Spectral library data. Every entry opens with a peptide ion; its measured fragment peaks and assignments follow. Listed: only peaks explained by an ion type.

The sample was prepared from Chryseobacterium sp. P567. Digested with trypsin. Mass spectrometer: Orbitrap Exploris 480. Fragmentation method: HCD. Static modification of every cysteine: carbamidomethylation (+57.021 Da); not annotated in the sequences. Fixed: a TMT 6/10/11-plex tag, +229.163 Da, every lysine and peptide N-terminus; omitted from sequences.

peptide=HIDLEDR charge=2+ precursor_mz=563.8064
110.07(0.14) (immonium H)
112.09(0.09) (immonium R-17)
158.09(0.11) (y1-17)
175.12(1.00) (y1)
230.17(0.60) (intact tag)
273.12(0.14) (y2-17)
290.15(0.50) (y2)
339.23(0.12) (a1)
354.72(0.04) (b4^2)
358.16(0.02) (internal DLE)
367.23(0.45) (b1)
402.16(0.03) (y3-17)
419.19(0.03) (y3)
419.23(0.03) (b5^2)
476.75(0.03) (b6^2)
480.31(0.15) (b2)
532.27(0.65) (y4)
554.80(0.04) (parent-18^2)
555.29(0.02) (parent-17^2)
595.34(0.79) (b3)
647.30(0.12) (y5)
708.42(0.19) (b4)
760.38(0.22) (y6)
809.47(0.08) (a5)
837.47(0.29) (b5)
952.49(0.28) (b6)
Chance of being right: 99%

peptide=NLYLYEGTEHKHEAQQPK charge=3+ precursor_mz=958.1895
110.07(0.76) (immonium H)
230.17(0.70) (intact tag)
267.11(0.09) (internal EH)
344.21(0.34) (b1)
376.28(0.10) (y1)
429.30(0.14) (a2)
457.30(0.38) (b2)
473.33(1.00) (y2)
533.80(0.07) (y7^2)
584.37(0.07) (y3-17)
592.36(0.07) (a3)
601.39(0.15) (y3)
620.36(0.39) (b3)
712.42(0.30) (y8^2)
729.45(0.13) (y4)
733.44(0.35) (b4)
780.95(0.35) (y9^2)
800.48(0.37) (y5)
845.48(0.07) (y10^2)
896.51(0.22) (b5)
903.99(0.41) (b11^2)
924.51(0.29) (y12^2)
929.52(0.25) (y6)
952.52(0.45) (parent-17^3)
972.52(0.19) (b12^2)
989.03(0.12) (y13^2)
1025.55(0.19) (b6)
1037.04(0.34) (b13^2)
1066.58(0.31) (y7)
1070.56(0.34) (y14^2)
1072.56(0.13) (b14^2)
1082.57(0.08) (b7)
1127.10(0.16) (y15^2)
1136.58(0.19) (b15^2)
1183.62(0.07) (b8)
1200.62(0.41) (b16^2)
1208.64(0.27) (y16^2)
1265.18(0.12) (y17^2)
1312.67(0.12) (b9)
1449.72(0.06) (b10)
Chance of being right: 99%

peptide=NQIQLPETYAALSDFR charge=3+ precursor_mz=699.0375
120.08(0.05) (immonium F)
136.08(0.26) (immonium Y)
158.09(0.03) (y1-17)
175.12(0.10) (y1)
199.11(0.15) (internal PE-28)
207.11(0.03) (internal YA-28)
211.14(0.02) (internal LP)
214.16(0.02) (internal QI-28)
227.10(0.24) (internal PE)
230.17(0.06) (intact tag)
235.11(0.03) (internal YA)
237.12(0.07) (internal TY-28)
242.15(0.02) (internal QI)
265.12(0.03) (internal TY)
305.16(0.06) (y2-17)
306.14(0.02) (internal YAA)
310.14(0.24) (internal PET-18)
322.19(0.70) (y2)
328.15(0.17) (internal PET)
336.16(0.03) (internal TYA)
340.19(0.02) (internal LPE)
344.21(0.07) (b1)
420.19(0.02) (y3-17)
437.21(0.04) (y3)
444.28(0.06) (a2)
463.22(0.03) (internal LSDF)
472.27(0.61) (b2)
491.21(0.01) (internal PETY)
507.22(0.02) (y4-17)
524.25(0.12) (y4)
557.36(0.09) (a3)
562.25(0.02) (internal PETYA)
568.32(0.02) (b3-17)
585.36(0.48) (b3)
620.30(0.02) (y5-17)
626.30(0.03) (y11-18^2)
633.29(0.02) (internal PETYAA)
637.33(0.15) (y5)
685.42(0.11) (a4)
691.34(0.02) (y6-17)
696.38(0.02) (b4-17)
708.37(0.29) (y6)
713.41(1.00) (b4)
779.40(0.30) (y7)
798.50(0.08) (a5)
809.47(0.03) (b5-17)
826.50(0.65) (b5)
942.47(0.19) (y8)
1043.51(0.21) (y9)
1052.59(0.06) (b7)
1135.63(0.06) (b8-18)
1153.64(0.03) (b8)
1154.54(0.04) (y10-18)
1172.56(0.09) (y10)
1251.60(0.06) (y11-18)
1269.61(0.39) (y11)
1382.69(0.03) (y12)
Chance of being right: 99%

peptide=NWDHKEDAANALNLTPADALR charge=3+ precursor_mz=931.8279
158.09(0.05) (y1-17)
175.12(0.41) (y1)
230.17(0.39) (intact tag)
284.12(0.08) (internal PAD)
316.22(0.04) (a1)
344.21(0.22) (b1)
355.16(0.09) (internal PADA)
359.24(0.72) (y3)
468.24(0.04) (internal PADAL)
474.27(0.05) (y4)
502.30(0.06) (a2)
530.29(0.08) (b2)
570.32(0.13) (b5^2)
625.33(0.08) (y6-17)
634.84(0.14) (b6^2)
642.36(0.44) (y6)
645.32(0.81) (b3)
683.35(0.04) (b7-18^2)
692.36(1.00) (b7^2)
727.87(0.22) (b8^2)
739.39(0.08) (internal DHKE)
743.40(0.23) (y7)
754.39(0.05) (b9-18^2)
763.39(0.21) (b9^2)
782.37(0.08) (b4)
820.41(0.47) (b10^2)
855.93(0.43) (b11^2)
912.47(0.23) (b12^2)
925.83(0.12) (parent-18^3)
926.15(0.46) (parent-17^3)
953.51(0.04) (y9-17)
960.99(0.06) (b13-17^2)
969.50(0.36) (b13^2)
970.53(0.40) (y9)
1006.55(0.09) (y17^2)
1017.53(0.04) (b14-17^2)
1026.04(0.16) (b14^2)
1066.57(0.08) (y18-17^2)
1067.56(0.11) (b15-18^2)
1075.08(0.44) (y18^2)
1076.57(0.10) (b15^2)
1083.61(0.19) (y10)
1132.59(0.05) (y19^2)
1133.10(0.07) (y19^2 M+1)
1154.66(0.14) (y11)
1218.12(0.05) (b18^2)
1218.62(0.10) (b18^2 M+1)
1339.73(0.10) (y13)
1410.77(0.31) (y14)
1525.79(0.08) (b9)
1654.84(0.06) (y16)
Chance of being right: 99%

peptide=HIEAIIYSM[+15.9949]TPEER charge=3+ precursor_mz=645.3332
110.07(0.06) (immonium H)
112.09(0.02) (immonium R-17)
136.08(0.90) (immonium Y)
175.12(0.15) (y1)
201.09(0.02) (internal EA)
223.11(0.02) (internal YS-28)
227.10(0.02) (internal PE)
230.17(0.16) (intact tag)
233.09(0.02) (internal YS-18)
235.07(0.03) (internal SM[+15.9949])
240.66(0.03) (b2^2)
251.10(0.02) (internal YS)
265.63(0.03) (y4^2)
304.16(0.14) (y2)
305.18(0.30) (b3^2)
307.15(0.02) (y5-18^2)
339.23(0.03) (a1)
340.70(0.74) (b4^2)
367.23(0.23) (b1)
397.24(0.11) (b5^2)
424.19(0.02) (y7-18^2)
433.20(0.02) (y3)
452.32(0.02) (a2)
453.78(0.03) (b6^2)
480.31(0.13) (b2)
513.23(0.07) (y4-17)
530.26(0.29) (y4)
581.36(0.02) (a3)
609.36(0.28) (b3)
614.28(0.04) (y5-17)
631.30(0.18) (y5)
652.40(0.07) (a4)
680.39(1.00) (b4)
714.34(0.10) (y6-64)
765.48(0.09) (a5)
778.34(0.08) (y6)
793.48(0.68) (b5)
801.37(0.31) (y7-64)
847.36(0.03) (y7-18)
865.37(0.23) (y7)
878.57(0.02) (a6)
906.56(0.19) (b6)
964.44(0.40) (y8-64)
1010.42(0.03) (y8-18)
1028.43(0.22) (y8)
1077.52(0.11) (y9-64)
1141.52(0.07) (y9)
Chance of being right: 99%

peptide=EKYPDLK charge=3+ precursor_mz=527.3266
136.08(0.06) (immonium Y)
230.17(0.62) (intact tag)
331.22(0.07) (a1)
351.22(0.02) (y4^2)
358.74(0.19) (b2^2)
359.21(0.14) (b1)
376.28(0.25) (y1)
440.27(0.33) (b3^2)
488.80(0.02) (b4^2)
489.36(0.71) (y2)
521.33(0.06) (parent-18^3)
546.31(1.00) (b5^2)
602.85(0.06) (b6^2)
604.39(0.11) (y3)
611.38(0.18) (y6^2)
688.47(0.02) (a2)
701.44(0.52) (y4)
716.47(0.07) (b2)
733.41(0.04) (internal KYPD)
851.54(0.04) (a3)
864.50(0.15) (y5)
879.53(0.08) (b3)
1091.61(0.11) (b5)
Chance of being right: 99%